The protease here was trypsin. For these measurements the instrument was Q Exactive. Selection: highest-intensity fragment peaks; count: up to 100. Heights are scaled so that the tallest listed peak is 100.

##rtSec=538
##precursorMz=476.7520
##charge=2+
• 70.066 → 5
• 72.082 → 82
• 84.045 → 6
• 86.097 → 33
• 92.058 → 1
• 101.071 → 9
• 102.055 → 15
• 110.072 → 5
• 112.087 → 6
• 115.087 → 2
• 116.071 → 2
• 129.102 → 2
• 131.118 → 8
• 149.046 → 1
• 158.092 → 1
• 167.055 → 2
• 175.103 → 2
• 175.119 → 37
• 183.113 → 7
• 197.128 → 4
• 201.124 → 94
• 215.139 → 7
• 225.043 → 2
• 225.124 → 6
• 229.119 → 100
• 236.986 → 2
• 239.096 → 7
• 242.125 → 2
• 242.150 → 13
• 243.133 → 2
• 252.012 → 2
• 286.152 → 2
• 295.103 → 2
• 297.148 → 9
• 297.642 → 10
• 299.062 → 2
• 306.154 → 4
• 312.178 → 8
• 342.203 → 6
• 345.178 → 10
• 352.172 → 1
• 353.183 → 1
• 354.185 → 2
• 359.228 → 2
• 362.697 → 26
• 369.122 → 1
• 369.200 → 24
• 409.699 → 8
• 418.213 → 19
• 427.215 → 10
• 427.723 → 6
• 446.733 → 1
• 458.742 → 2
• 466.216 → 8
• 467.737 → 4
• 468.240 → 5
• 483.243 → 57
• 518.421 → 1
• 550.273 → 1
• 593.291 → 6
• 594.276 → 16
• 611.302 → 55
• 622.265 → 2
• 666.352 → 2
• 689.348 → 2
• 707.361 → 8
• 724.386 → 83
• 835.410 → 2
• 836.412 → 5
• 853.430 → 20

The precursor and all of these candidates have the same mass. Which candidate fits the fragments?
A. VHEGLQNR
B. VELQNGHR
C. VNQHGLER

(B)
Matched fragment ions of the b and y series: 3 for A, 13 for B and 3 for C.

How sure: high
Peak labels: 175.119 (y1+); 312.178 (y2+); 369.200 (y3+); 483.243 (y4+); 242.125 (y4++); 611.302 (y5+); 306.154 (y5++); 724.386 (y6+); 362.697 (y6++); 853.430 (y7+); 427.215 (y7++); 229.119 (b2+); 342.203 (b3+); 158.092 (y1-NH3+); 352.172 (y3-NH3+); 466.216 (y4-NH3+); 594.276 (y5-NH3+); 297.642 (y5-NH3++); 707.361 (y6-NH3+); 354.185 (y6-NH3++); 835.410 (y7-H2O+); 418.213 (y7-H2O++); 201.124 (a2+); 468.240 (p-NH3++); 215.139 (internal EL-CO); 225.124 (internal EL-H2O); 242.150 (internal LQ); 243.133 (internal EL); 72.082 (immonium V); 84.045 (immonium E-H2O); 86.097 (immonium L/I); 101.071 (immonium Q); 102.055 (immonium E); 110.072 (immonium H); 112.087 (immonium R-NH3)